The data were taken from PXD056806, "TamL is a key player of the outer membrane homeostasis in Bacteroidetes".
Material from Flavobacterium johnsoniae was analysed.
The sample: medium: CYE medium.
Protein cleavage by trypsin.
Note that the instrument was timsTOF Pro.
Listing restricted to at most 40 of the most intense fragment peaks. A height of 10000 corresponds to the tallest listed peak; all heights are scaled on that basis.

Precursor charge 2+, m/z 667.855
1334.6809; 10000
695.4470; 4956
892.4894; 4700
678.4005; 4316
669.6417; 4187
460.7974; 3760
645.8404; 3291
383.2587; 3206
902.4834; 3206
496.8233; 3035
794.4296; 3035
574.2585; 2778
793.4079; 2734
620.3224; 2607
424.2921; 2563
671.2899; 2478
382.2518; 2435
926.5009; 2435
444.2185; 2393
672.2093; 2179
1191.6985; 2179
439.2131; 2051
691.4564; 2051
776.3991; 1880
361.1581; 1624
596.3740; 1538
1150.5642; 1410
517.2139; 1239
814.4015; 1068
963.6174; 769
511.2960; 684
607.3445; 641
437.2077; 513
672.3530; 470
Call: AIEEVDKIFDR (0.99)
Explained intensity: 29%
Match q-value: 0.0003
Protein's organism: Flavobacterium johnsoniae
Order not shown by the fragments: A1-I2, K7-I8, F9-R11
Assignments: parent = 1334.68 | y(7) = 892.49 | y(5) = 678.40 | y(6) = 793.41 | y(6)-17 = 776.40 | y(9) = 1150.56 | y(3) = 437.21